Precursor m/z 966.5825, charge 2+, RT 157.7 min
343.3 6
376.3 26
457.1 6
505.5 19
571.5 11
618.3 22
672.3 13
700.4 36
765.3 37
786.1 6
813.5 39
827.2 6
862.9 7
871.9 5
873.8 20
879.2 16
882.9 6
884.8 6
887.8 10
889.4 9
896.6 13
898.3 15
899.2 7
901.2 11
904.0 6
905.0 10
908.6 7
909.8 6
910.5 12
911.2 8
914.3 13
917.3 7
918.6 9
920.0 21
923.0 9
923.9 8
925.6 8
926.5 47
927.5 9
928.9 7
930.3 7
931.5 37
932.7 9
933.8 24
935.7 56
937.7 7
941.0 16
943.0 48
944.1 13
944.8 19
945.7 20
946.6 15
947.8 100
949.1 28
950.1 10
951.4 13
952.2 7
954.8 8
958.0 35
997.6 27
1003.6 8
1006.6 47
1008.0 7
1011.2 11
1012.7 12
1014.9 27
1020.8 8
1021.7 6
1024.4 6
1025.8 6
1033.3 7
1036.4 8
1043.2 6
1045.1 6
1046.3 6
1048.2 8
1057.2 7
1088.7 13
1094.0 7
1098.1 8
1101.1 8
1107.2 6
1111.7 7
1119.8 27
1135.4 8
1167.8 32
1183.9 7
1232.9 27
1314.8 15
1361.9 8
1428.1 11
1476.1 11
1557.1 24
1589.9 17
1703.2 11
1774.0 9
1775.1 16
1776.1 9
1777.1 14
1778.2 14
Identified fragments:
mz,ion
376.3,y1 +K(+229.16)
505.5,y2 +E
618.3,y3 +L
765.3,y4 +F
935.7,y5 +K(+42.01)
1006.6,y6 +A
1119.8,y7 +L
1232.9,y8 +L
1361.9,y9 +E
1589.9,y11 +NN
343.3,b1 +(+229.16)-L
571.5,b3 +NN
700.4,b4 +E
813.5,b5 +L
926.5,b6 +L
997.6,b7 +A
1167.8,b8 +K(+42.01)
1314.8,b9 +F
1557.1,b11 +LE
918.6,y5-NH3
908.6,b6-H2O
958.0,precursor-H2O 2+
927.5,b6 13C
Best hit: (+229.16)-LNNELLAK(+42.01)FLEK(+229.16) [near certain]
PTMs: a TMT 6/10/11-plex tag on the N-terminus, acetylation on K8 and a TMT 6/10/11-plex tag on K12
Chemical formula: C84[13C]8H152N18[15N]2O24
Share of listed intensity explained: 38%
Backbone bonds with an ion: 10 of 11
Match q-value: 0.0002
Protein match: Alpha-1-antiproteinase (SERPINA1, P34955)
Protein's organism: Bos taurus
Precursor neutral mass: 1931.150 Da
Residues the ladder does not order: none

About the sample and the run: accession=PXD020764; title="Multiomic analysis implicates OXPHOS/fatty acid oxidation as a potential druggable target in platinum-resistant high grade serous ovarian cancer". Sample from Homo sapiens. Conditions of this sample: material: cells; health: high grade serous ovarian cancer; extract: acetyl-lysine peptide enrichment (acetylome); multiplexed conditions: cell line pairs (platinum-sensitive and resistant), carboplatin 8 h, 24 h or vehicle, plus bridge channel. The proteins underwent trypsin digestion. Fragmentation by CID; spectra measured on Orbitrap Fusion. Expect fragment mass errors of up to 0.5 m/z.